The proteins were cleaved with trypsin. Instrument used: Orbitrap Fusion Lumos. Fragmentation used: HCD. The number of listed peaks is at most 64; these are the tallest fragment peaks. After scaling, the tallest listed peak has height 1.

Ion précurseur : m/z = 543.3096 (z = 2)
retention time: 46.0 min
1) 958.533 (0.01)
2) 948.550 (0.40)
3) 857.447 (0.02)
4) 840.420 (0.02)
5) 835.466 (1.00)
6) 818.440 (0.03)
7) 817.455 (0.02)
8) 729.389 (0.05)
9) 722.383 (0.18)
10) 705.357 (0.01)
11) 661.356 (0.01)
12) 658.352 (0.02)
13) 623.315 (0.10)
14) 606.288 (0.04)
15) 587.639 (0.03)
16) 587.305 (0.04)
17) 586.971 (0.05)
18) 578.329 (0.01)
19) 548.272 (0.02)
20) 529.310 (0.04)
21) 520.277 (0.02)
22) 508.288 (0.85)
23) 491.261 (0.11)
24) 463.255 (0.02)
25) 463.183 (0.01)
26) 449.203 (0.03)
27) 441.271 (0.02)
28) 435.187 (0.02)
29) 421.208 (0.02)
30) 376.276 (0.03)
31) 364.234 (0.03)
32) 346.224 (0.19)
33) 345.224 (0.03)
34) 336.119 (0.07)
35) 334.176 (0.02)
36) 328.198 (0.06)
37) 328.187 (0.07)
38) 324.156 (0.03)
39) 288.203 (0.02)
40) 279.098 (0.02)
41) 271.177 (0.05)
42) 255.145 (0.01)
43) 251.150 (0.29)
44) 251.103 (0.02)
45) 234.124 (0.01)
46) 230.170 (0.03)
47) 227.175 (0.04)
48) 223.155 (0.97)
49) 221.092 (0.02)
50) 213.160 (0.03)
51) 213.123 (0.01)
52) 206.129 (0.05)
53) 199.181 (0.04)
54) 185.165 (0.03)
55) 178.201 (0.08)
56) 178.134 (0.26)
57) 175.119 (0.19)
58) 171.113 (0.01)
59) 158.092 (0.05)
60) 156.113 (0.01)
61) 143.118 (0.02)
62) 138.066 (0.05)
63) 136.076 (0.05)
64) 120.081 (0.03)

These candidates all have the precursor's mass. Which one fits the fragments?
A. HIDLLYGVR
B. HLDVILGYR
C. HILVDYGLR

HILVDYGLR, candidate C. How many b and y ions does each candidate match? 4 for A, 6 for B and 11 for C.

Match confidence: 0.99
Labelled peaks: 175.119 (y(1)); 288.203 (y(2)); 345.224 (y(3)); 508.288 (y(4)); 623.315 (y(5)); 722.383 (y(6)); 835.466 (y(7)); 948.550 (y(8)); 251.150 (b(2)); 364.234 (b(3)); 578.329 (b(5)); 158.092 (y(1)-NH3); 271.177 (y(2)-NH3); 328.198 (y(3)-NH3); 491.261 (y(4)-NH3); 606.288 (y(5)-NH3); 705.357 (y(6)-NH3); 817.455 (y(7)-H2O); 818.440 (y(7)-NH3); 346.224 (b(3)-H2O); 223.155 (a(2)); 143.118 (int. GL-CO); 171.113 (int. GL); 185.165 (int. LV-CO); 199.181 (int. IL-CO); 213.160 (int. LV); 221.092 (int. YG); 227.175 (int. IL); 251.103 (int. DY-CO); 279.098 (int. DY); 328.187 (int. LVD); 334.176 (int. YGL); 336.119 (int. DYG); 435.187 (int. VDYG); 441.271 (int. ILVD); 449.203 (int. DYGL); 136.076 (immonium Y)